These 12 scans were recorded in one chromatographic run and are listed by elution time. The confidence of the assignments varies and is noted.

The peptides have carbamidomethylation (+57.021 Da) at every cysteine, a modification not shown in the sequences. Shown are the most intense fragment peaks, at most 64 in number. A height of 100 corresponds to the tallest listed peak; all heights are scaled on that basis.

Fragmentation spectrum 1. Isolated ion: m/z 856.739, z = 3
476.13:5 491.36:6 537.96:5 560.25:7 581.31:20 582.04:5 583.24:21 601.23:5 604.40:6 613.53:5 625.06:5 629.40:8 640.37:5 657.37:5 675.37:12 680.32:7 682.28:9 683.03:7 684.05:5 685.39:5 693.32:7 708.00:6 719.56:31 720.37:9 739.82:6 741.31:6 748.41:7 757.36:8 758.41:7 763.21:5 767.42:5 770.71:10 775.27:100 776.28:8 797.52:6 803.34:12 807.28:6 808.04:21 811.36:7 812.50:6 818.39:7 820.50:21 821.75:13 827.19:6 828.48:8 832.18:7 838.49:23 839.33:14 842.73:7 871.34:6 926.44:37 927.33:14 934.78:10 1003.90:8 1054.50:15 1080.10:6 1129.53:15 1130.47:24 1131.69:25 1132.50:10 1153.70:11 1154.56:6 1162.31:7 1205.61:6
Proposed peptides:
1. TCEATHKTSTSPIVKSFNRNEC picked at isotope +1 | highly likely, 90%
Elemental formula: C105H171N33O38S2
Peak labels: 926.44 -> y7; 1130.47 -> b20(2+); 1054.50 -> y8; 927.33 -> y7 M+1; 675.37 -> y5-NH3; 1153.70 -> y9 or y20(2+); 934.78 -> y16(2+); 682.28 -> b6-H2O or y11(2+); 757.36 -> b14(2+); 828.48 -> b7; 560.25 -> y4-H2O; 708.00 -> b13(2+)

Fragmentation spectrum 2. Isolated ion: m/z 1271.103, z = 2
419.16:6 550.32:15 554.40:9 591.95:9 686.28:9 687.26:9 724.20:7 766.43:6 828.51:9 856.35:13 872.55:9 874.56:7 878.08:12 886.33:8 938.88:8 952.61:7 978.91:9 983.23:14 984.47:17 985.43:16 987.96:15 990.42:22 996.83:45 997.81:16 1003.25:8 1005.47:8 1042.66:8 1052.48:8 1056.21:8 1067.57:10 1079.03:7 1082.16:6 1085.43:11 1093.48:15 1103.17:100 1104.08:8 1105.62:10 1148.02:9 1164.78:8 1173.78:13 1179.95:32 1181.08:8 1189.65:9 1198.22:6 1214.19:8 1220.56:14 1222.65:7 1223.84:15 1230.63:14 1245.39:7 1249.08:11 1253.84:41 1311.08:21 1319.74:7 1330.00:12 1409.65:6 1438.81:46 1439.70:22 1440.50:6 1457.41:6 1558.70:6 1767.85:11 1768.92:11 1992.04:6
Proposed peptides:
1. TRQNGEAVKTHTN[+0.9840]ISESHPN[+0.9840]ATF | almost certain, 99%
Elemental formula: C106H165N33O40 | From protein: Immunoglobulin heavy constant mu (IGHM, P01871)
Peak labels: 1438.81 -> b13; 996.83 -> b18(2+); 1439.70 -> b13 M+1; 990.42 -> y9; 984.47 -> b9; 550.32 -> y5; 1220.56 -> y22(2+); 856.35 -> b8; 1767.85 -> b16; 1768.92 -> b16 M+1; 1085.43 -> b10 or y10-H2O; 1067.57 -> b10-H2O; 686.28 -> b6; 828.51 -> a8; 886.33 -> y8-NH3; 1319.74 -> y12; 1222.65 -> b11; 1992.04 -> b18

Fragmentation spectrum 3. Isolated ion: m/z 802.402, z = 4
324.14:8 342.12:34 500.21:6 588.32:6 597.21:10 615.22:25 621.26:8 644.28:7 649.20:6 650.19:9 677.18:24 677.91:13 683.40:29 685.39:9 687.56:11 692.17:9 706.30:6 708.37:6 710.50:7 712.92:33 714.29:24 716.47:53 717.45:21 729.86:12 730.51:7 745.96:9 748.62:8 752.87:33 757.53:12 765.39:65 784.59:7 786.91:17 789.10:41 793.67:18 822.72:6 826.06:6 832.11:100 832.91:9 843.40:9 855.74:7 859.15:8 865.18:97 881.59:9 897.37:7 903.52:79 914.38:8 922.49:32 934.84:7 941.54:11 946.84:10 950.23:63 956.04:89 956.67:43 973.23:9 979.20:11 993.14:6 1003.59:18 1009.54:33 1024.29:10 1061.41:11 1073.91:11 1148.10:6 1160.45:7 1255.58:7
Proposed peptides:
1. TQKTIDRLAGKPTHVN[+0.9840]VSVVM[+15.9949]AEVDGTCY | about even, 60%
2. TQ[+0.9840]KTIDRLAGKPTHVNVSVVM[+15.9949]AEVDGTCY | less likely, 10%
3. anything else | less likely, 30%
Peak labels under the best match: 832.11 -> b23(3+); 865.18 -> b24(3+); 956.04 -> b27(3+); 903.52 -> b25(3+); 765.39 -> b21(3+) or b14-H2O(2+); 716.47 -> b20(3+); 956.67 -> b8; 789.10 -> b22(3+) or y22(3+); 342.12 -> y2; 1009.54 -> b28(3+) or b9-H2O; 683.40 -> b19(3+); 615.22 -> y5; 714.29 -> y6; 1061.41 -> y9; 687.56 -> b6; 1073.91 -> b20(2+); 1024.29 -> b19(2+); 597.21 -> y5-H2O; 843.40 -> y7 or b7; 650.19 -> b18(3+); 881.59 -> b16(2+); 914.38 -> y8; 324.14 -> y2-H2O; 1160.45 -> y10; 500.21 -> y4

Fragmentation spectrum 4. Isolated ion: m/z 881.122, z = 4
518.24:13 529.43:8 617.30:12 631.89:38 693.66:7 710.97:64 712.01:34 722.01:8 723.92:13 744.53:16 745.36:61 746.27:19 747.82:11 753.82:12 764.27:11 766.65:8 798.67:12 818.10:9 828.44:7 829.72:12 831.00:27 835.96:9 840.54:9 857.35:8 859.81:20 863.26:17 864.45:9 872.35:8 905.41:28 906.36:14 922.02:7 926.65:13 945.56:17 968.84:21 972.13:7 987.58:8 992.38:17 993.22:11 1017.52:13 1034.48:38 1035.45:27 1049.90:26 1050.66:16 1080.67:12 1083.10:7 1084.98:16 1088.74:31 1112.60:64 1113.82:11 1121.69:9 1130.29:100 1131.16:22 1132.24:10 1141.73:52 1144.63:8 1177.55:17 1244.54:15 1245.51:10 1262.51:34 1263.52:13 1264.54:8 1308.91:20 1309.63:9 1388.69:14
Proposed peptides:
1. VSACQAAGGHVEPWRN[+0.9840]ETFCPMECPQNSHY picked at isotope +1 | more likely than not, 80%
2. VSACQ[+0.9840]AAGGHVEPWRNETFCPMECPQNSHY picked at isotope +1 | less likely, 5%
From protein: IgGFc-binding protein (FCGBP, Q9Y6R7)
Peak labels under the best match: 1130.29 -> b20(2+); 1112.60 -> y28(3+); 745.36 -> y6 or b8; 1034.48 -> y8; 631.89 -> y10(2+); 1262.51 -> y10; 1088.74 -> y27(3+); 905.41 -> y7; 1035.45 -> y8 M+1; 1049.90 -> b19(2+); 1308.91 -> b23(2+); 1177.55 -> y18(2+); 1388.69 -> y22(2+) or b24(2+); 906.36 -> y7 M+1; 1263.52 -> y10 M+1; 617.30 -> b6; 835.96 -> y13(2+); 828.44 -> y19(3+)

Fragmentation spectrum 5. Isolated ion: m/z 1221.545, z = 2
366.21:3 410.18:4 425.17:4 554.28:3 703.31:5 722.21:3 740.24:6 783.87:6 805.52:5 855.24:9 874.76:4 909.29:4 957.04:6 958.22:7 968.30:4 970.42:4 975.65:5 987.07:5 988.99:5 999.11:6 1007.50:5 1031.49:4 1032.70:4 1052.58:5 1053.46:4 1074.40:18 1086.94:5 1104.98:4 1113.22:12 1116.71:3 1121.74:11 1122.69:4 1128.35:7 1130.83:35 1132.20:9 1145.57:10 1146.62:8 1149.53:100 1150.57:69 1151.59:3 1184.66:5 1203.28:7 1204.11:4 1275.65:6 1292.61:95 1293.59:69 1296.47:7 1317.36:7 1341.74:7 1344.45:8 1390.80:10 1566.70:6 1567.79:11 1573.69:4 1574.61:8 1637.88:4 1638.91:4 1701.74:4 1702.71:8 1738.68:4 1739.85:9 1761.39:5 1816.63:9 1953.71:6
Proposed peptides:
1. SESGQN[+0.9840]VTARN[+0.9840]FPPSQDASGDLY | about even, 60%
2. SESGQN[+0.9840]VTARNFPPSQDASGDLY picked at isotope +1 | less likely, 15%
3. SESGQ[+0.9840]NVTARN[+0.9840]FPPSQDASGDLY | less likely, 10%
4. SESGQN[+0.9840]VTARNFPPSQ[+0.9840]DASGDLY | less likely, 5%
Peak labels under the best match: 1149.53 -> y11; 1150.57 -> y11 M+1; 1130.83 -> b22(2+); 1074.40 -> b21(2+); 1567.79 -> y14; 1390.80 -> b13; 1739.85 -> y16; 1574.61 -> b15; 1702.71 -> b16; 1296.47 -> y12; 1275.65 -> b12-H2O; 740.24 -> y7; 703.31 -> b7; 1052.58 -> y10; 1053.46 -> y10 M+1; 1031.49 -> b10; 410.18 -> y3; 554.28 -> y5; 722.21 -> y7-H2O

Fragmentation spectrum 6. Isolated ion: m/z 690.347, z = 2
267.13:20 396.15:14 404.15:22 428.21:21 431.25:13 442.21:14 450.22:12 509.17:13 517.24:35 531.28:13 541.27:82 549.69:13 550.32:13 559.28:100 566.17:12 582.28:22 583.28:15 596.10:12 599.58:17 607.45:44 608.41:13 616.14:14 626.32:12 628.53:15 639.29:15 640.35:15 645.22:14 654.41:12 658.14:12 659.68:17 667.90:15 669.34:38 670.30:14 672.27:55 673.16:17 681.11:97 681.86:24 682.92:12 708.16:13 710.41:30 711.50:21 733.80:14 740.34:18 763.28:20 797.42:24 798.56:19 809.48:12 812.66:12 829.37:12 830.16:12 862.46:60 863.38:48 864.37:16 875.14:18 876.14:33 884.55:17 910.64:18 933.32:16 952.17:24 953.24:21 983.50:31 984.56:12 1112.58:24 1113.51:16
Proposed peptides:
1. VLPNGSAASSVETF picked at isotope +1 | highly likely, 90%
Elemental formula: C60H95N15O22 | From protein: IgGFc-binding protein (FCGBP, Q9Y6R7)
Peak labels: 681.11 -> prec-H2O(2+); 669.34 -> y6; 983.50 -> b11; 710.41 -> b8; 797.42 -> b9; 1112.58 -> b12; 582.28 -> y5; 267.13 -> y2; 740.34 -> y7; 884.55 -> b10; 1113.51 -> b12 M+1; 639.29 -> b7; 670.30 -> y6 M+1; 396.15 -> y3; 550.32 -> b6-H2O; 984.56 -> b11 M+1

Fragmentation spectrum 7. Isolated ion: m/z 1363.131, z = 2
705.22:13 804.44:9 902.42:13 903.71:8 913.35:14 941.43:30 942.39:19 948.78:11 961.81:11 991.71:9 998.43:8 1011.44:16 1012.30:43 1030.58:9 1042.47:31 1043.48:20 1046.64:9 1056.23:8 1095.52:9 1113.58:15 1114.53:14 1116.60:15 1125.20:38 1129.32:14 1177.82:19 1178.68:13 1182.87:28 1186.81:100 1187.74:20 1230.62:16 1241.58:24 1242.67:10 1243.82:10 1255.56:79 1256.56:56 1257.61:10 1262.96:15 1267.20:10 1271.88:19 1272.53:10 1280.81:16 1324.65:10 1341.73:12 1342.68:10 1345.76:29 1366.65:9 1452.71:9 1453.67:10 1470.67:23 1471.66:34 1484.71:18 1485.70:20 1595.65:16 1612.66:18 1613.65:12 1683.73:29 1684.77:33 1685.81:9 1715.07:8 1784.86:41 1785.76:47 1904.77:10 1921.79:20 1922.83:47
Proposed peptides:
1. FVDDVEVHTAQTQPREEQ[+0.9840]FNSTF | about even, 50%
2. FVDDVEVHTAQTQPREEQFN[+0.9840]STF | less likely, 35%
3. anything else | less likely, 15%
Peak labels under the best match: 1186.81 -> b20(2+); 1255.56 -> y10; 1256.56 -> y10 M+1; 1785.76 -> y15 M+1; 1784.86 -> y15; 1125.20 -> y19(2+); 1684.77 -> y14 M+1; 1042.47 -> b9; 941.43 -> b8; 1683.73 -> y14; 1241.58 -> b11; 1470.67 -> b13; 1921.79 -> y16; 1485.70 -> y12 M+1; 1043.48 -> b9 M+1; 942.39 -> b8 M+1; 1484.71 -> y12; 1612.66 -> y13; 1595.65 -> y13-NH3; 1280.81 -> b22(2+) or y22-H2O(2+); 1113.58 -> b10; 913.35 -> a8; 705.22 -> b6; 1613.65 -> y13 M+1; 1242.67 -> b11 M+1; 1453.67 -> b13-NH3; 1324.65 -> b12-H2O; 804.44 -> b7; 1452.71 -> b13-H2O; 1095.52 -> b10-H2O

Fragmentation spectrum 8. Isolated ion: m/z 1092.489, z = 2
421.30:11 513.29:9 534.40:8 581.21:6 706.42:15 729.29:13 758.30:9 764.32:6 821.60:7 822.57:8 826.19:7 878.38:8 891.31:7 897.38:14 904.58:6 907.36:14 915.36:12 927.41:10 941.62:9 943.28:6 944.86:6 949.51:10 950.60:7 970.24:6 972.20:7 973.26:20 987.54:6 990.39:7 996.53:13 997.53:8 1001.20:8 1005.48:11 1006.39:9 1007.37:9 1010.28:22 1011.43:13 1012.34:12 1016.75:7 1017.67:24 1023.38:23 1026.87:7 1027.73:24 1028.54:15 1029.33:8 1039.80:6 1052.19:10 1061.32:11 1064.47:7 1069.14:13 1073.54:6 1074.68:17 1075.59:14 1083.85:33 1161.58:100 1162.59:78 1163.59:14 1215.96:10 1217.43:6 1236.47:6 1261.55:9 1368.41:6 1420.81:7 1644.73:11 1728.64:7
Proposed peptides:
1. QQN[+0.9840]ASSM[+15.9949]CVPDQDTAIRVF | about even, 60%
2. QQ[+0.9840]NASSM[+15.9949]CVPDQDTAIRVF | less likely, 20%
3. Q[+0.9840]QNASSM[+15.9949]CVPDQDTAIRVF | less likely, 10%
Peak labels under the best match: 1161.58 -> y10; 1162.59 -> y10 M+1; 1083.85 -> prec-H2O(2+); 1023.38 -> b9; 706.42 -> y6; 907.36 -> b8-NH3; 421.30 -> y3; 1005.48 -> b9-H2O; 949.51 -> y8; 513.29 -> b5-NH3; 534.40 -> y4; 1420.81 -> y12; 950.60 -> y8 M+1; 821.60 -> y7; 1064.47 -> y9; 581.21 -> y10(2+); 1217.43 -> b11-H2O; 764.32 -> b7

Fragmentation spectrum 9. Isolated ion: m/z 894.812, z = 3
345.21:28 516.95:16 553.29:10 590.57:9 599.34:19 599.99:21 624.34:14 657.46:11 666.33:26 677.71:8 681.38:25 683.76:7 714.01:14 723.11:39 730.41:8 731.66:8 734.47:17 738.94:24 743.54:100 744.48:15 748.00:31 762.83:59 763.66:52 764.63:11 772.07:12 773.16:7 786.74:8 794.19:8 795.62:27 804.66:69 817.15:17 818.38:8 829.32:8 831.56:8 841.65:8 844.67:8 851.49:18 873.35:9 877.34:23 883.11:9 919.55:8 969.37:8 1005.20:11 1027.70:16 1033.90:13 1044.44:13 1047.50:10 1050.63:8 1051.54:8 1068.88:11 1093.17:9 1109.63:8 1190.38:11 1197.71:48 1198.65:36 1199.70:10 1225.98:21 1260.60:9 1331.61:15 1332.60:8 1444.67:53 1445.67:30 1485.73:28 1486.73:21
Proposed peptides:
1. GQPKAAPSVTLFPPSSEELQ[+0.9840]ANKATL | about even, 50%
2. GQPKAAPSVTLFPPSSEELQAN[+0.9840]KATL | less likely, 20%
3. anything else | less likely, 30%
Peak labels under the best match: 743.54 -> y14(2+); 1197.71 -> b12; 1198.65 -> b12 M+1; 1485.73 -> y14; 1225.98 -> b24(2+); 1486.73 -> y14 M+1; 599.34 -> b12(2+) or y6-H2O; 817.15 -> y15(2+); 1033.90 -> b20(2+); 1190.38 -> b23(2+); 553.29 -> b6; 873.35 -> y16(2+); 919.55 -> b10-H2O; 969.37 -> b19(2+); 1050.63 -> b11; 841.65 -> y8-H2O

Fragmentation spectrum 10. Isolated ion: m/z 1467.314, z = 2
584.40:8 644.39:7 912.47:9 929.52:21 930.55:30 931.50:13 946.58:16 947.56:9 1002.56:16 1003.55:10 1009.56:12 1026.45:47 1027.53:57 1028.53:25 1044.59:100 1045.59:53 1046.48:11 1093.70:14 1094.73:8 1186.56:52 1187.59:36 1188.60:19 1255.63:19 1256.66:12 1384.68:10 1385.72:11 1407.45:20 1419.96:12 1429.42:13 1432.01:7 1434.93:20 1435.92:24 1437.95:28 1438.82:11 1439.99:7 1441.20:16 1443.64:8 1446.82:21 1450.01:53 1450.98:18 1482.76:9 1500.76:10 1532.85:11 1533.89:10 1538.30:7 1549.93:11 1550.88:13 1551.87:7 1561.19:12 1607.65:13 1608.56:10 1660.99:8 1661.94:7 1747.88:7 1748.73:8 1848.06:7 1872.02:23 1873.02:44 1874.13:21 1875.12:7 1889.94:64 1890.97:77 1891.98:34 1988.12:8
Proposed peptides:
1. SRIIRSSEDPNEDIVERNIRIIVPL | highly likely, 90%
Elemental formula: C126H217N39O41 | From protein: Immunoglobulin J chain (JCHAIN, P01591)
Peak labels: 1044.59 -> b9; 1890.97 -> y16 M+1; 1889.94 -> y16; 1027.53 -> b9-NH3; 1045.59 -> b9 M+1; 1026.45 -> b9-H2O; 1873.02 -> y16-NH3; 1028.53 -> b9-NH3 M+1; 1872.02 -> y16-H2O; 929.52 -> b8; 1874.13 -> y16-NH3 M+1; 1434.93 -> y12; 1255.63 -> b11; 1093.70 -> y9; 1550.88 -> y13 M+1; 1256.66 -> b11 M+1; 1549.93 -> y13; 1532.85 -> y13-NH3; 1384.68 -> b12; 1533.89 -> y13-NH3 M+1; 1482.76 -> b13-NH3; 912.47 -> b8-NH3; 1094.73 -> y9 M+1; 1660.99 -> y14-H2O; 1988.12 -> y17-NH3

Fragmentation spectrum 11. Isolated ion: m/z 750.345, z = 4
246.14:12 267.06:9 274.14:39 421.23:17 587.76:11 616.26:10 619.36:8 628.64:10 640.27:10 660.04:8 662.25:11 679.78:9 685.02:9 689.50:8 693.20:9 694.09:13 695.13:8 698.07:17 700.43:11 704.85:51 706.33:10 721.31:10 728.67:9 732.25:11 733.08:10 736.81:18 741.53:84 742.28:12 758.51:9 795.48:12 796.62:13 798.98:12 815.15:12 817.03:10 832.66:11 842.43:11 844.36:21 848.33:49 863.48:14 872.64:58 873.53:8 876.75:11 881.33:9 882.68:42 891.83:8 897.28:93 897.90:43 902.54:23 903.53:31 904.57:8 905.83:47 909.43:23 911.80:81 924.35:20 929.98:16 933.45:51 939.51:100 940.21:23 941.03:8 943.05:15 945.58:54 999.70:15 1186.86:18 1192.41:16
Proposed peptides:
1. SWFVDDVEVHTAQTQPREEQFN[+0.9840]STF | less likely, 35%
2. SWFVDDVEVHTAQ[+0.9840]TQPREEQFNSTF | less likely, 25%
3. SWFVDDVEVHTAQTQPREEQ[+0.9840]FNSTF | less likely, 5%
4. anything else | less likely, 35%
Peak labels under the best match: 911.80 -> b23(3+) or b16-H2O(2+); 872.64 -> b15(2+); 882.68 -> b22(3+); 274.14 -> b2; 909.43 -> y23(3+); 844.36 -> b21(3+); 421.23 -> b3; 1192.41 -> b20(2+); 863.48 -> b15-H2O(2+); 694.09 -> b12(2+); 246.14 -> a2; 732.25 -> b6-H2O; 842.43 -> y14(2+); 616.26 -> y5; 267.06 -> y2; 685.02 -> b12-H2O(2+)

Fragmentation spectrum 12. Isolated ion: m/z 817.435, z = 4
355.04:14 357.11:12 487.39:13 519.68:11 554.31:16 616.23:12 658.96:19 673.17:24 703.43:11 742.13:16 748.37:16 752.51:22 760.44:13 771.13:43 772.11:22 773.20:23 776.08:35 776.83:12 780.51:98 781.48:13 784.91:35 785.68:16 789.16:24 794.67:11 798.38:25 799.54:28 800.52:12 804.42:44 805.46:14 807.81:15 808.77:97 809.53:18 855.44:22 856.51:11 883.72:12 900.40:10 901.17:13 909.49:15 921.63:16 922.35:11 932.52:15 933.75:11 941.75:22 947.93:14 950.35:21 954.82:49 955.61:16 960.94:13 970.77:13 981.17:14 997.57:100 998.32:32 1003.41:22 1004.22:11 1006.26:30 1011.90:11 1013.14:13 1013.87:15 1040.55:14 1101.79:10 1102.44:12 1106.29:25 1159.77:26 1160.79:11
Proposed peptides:
1. QTKVDKDLQSLEDILHQVEN[+0.9840]KTSEVKQL | about even, 55%
2. QTKVDKDLQSLEDILHQ[+0.9840]VENKTSEVKQL | less likely, 25%
3. anything else | less likely, 20%
From protein: Fibrinogen gamma chain (FGG, P02679)
Peak labels under the best match: 780.51 -> y20(3+); 804.42 -> y7; 771.13 -> y13(2+); 1006.26 -> y17(2+); 798.38 -> b7-NH3 or b14-H2O(2+); 1106.29 -> y19(2+); 941.75 -> y16(2+); 554.31 -> b5-H2O; 932.52 -> y8 or b16(2+); 805.46 -> y7 M+1; 487.39 -> y4; 616.23 -> y5; 703.43 -> y6

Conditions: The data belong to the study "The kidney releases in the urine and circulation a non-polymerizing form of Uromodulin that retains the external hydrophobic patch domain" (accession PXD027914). Derived from Homo sapiens. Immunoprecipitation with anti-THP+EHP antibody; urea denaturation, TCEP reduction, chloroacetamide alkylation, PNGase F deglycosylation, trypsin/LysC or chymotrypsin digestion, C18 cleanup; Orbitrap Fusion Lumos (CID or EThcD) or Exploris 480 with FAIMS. Recorded for this sample: method: Orbitrap Fusion Lumos, chymotrypsin digest, CID. Digestion enzyme: chymotrypsin. Fragmentation: CID. Fragment tolerance: 0.5 m/z.